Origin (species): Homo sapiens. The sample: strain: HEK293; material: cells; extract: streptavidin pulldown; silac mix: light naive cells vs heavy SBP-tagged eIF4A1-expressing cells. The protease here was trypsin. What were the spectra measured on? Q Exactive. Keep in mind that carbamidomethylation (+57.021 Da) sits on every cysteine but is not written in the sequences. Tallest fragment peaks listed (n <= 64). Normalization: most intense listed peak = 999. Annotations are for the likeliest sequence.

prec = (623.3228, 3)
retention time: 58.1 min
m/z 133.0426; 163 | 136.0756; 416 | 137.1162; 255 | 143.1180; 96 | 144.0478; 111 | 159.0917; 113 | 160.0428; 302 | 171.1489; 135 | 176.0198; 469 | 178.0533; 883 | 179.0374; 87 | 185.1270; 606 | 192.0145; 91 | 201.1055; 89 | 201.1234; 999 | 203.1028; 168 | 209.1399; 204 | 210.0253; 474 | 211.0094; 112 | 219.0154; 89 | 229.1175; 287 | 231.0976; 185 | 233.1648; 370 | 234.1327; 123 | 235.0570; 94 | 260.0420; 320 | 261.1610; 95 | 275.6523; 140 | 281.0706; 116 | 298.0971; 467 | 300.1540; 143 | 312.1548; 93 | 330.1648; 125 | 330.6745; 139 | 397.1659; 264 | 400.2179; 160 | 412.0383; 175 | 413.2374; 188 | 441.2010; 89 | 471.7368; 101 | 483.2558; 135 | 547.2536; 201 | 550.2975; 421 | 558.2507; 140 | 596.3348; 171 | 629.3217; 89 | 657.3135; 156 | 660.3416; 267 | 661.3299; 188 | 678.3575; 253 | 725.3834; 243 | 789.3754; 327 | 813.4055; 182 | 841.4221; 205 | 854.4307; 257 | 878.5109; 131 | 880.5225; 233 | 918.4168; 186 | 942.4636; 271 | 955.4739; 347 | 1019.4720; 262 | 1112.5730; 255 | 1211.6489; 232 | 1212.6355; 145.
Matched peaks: 185.1270 = y1; 300.1540 = y2; 413.2374 = y3; 550.2975 = y4; 275.6523 = y4^2; 678.3575 = y5; 841.4221 = y6; 942.4636 = y7; 471.7368 = y7^2; 1112.5730 = y9; 1211.6489 = y10; 261.1610 = b2; 558.2507 = b4; 657.3135 = b5; 813.4055 = b7; 660.3416 = y5-H2O; 661.3299 = y5-NH3; 330.6745 = y5-H2O^2; 233.1648 = a2; 629.3217 = a5; 397.1659 = internal-CHV; 133.0426 = immonium C(cam); 136.0756 = immonium Y
Putative peptide: FICHVVGITYQHIDR[+10.0083]
Confidence: 99%
PTMs: a heavy SILAC label on R15 | Precursor mass error: +1.5 ppm | Intensity explained: 36% | Cleavages seen: 12 of 14 | Observed mass: 1866.947 Da | Residues whose order the peaks leave open: F1-I2, C3-H4